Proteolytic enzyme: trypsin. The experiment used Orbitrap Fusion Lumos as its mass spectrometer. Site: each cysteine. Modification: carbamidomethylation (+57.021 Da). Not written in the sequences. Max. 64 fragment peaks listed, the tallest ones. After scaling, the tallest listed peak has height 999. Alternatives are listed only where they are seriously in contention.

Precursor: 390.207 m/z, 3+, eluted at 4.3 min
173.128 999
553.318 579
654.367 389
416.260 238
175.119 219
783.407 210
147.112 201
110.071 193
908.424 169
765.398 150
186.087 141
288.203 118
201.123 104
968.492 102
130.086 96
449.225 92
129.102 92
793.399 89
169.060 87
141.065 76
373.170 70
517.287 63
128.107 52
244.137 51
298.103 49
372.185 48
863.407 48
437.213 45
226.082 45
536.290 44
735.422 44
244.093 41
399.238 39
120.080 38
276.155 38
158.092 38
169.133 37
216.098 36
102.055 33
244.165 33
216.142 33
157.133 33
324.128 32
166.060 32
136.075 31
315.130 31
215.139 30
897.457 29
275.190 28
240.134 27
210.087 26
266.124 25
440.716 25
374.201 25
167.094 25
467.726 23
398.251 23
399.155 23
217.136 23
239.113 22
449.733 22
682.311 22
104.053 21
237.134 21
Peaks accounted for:
102.055 immonium E
110.071 immonium H
158.092 y1-NH3
173.128 a2
175.119 y1
186.087 internal-AN
201.123 b2
216.098 internal-NE-CO
226.082 internal-NE-H2O
239.113 internal-TH
244.093 internal-NE
244.165 a3
266.124 internal-HQ
288.203 y2
315.130 internal-ANE
398.251 y3-H2O
399.238 y3-NH3
416.260 y3
440.716 y7-NH3++
449.225 y7++
536.290 y4-NH3
553.318 y4
654.367 y5
765.398 y6-H2O
783.407 y6
863.407 b8-H2O
897.457 y7
968.492 y8
Proposed sequence: SLANETHQLR
ID confidence: 99%
PTMs: none | Monoisotopic mass: 1167.5996 Da | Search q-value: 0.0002 | Stretches of unproven order: S1-L2